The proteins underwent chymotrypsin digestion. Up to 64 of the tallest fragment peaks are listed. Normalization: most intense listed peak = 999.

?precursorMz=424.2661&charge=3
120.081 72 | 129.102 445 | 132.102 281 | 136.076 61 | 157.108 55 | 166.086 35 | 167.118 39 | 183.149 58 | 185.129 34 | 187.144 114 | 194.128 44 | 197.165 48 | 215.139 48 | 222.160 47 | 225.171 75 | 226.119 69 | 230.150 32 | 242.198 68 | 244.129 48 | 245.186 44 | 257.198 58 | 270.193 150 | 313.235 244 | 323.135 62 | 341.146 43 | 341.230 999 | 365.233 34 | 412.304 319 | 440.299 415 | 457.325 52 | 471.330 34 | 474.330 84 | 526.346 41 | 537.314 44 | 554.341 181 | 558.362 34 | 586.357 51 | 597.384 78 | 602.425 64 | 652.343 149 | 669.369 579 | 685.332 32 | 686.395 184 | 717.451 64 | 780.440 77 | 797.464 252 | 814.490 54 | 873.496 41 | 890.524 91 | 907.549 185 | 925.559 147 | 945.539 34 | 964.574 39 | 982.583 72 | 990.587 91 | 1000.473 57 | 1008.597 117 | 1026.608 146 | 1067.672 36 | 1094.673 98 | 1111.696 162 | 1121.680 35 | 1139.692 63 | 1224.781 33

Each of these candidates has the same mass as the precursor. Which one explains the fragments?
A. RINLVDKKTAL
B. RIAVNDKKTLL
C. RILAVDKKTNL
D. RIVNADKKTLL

Answer: B
Counting the matched b and y ions gives 3 for A, 14 for B, 3 for C and 12 for D.

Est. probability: 99%
Assigned peaks: 341.230: b3, 669.369: b6, 440.299: b4, 412.304: a4, 132.102: y1, 797.464: b7, 313.235: a3, 907.549: b8-H2O, 554.341: b5, 1111.696: a10, 270.193: b2, 652.343: b6-NH3, 925.559: b8, 1026.608: b9, 1008.597: b9-H2O, 187.144: internal-TL-CO, 474.330: y4, 780.440: b7-NH3, 242.198: a2, 717.451: y6, 602.425: y5, 1139.692: b10, 257.198: internal-KK, 244.129: internal-DK, 215.139: internal-TL, 537.314: b5-NH3, 245.186: y2, 526.346: a5, 1121.680: b10-H2O, 471.330: internal-KKTL, 185.129: internal-IA, 230.150: internal-KT